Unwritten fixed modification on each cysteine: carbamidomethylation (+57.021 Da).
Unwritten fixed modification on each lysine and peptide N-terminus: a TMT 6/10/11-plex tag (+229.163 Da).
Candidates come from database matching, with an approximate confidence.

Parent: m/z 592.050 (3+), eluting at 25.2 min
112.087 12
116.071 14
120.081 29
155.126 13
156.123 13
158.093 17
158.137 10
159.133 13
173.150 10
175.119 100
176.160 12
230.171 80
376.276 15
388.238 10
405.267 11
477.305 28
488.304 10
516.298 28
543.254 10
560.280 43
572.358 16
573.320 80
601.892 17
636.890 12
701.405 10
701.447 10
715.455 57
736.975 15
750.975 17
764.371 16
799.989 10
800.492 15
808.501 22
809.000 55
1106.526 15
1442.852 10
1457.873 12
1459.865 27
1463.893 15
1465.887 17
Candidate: KKEELNAVR
Chance of being right: 90%
Modified residues: only the fixed ones
Chemical formula: C70[13C]12H143N18[15N]3O21
Calculated mass: 1773.1081 Da
Backbone bonds with an ion: 5 of 8
Taxon: Mus musculus
Measured neutral mass: 1773.128 Da
Order not shown by the fragments: K1-E3, L5-N6
Assignments: 112.087: R-NH3 immonium, 158.093: y1-NH3, 175.119: y1, 230.171: tag ion, 572.358: y5, 601.892: b4++, 701.405: y6, 715.455: b6++, 750.975: b7++

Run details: Biological source: Mus musculus. Sample conditions: material: skeletal muscle. Proteins were proteolysed with trypsin. The peptides were measured on Q Exactive HF.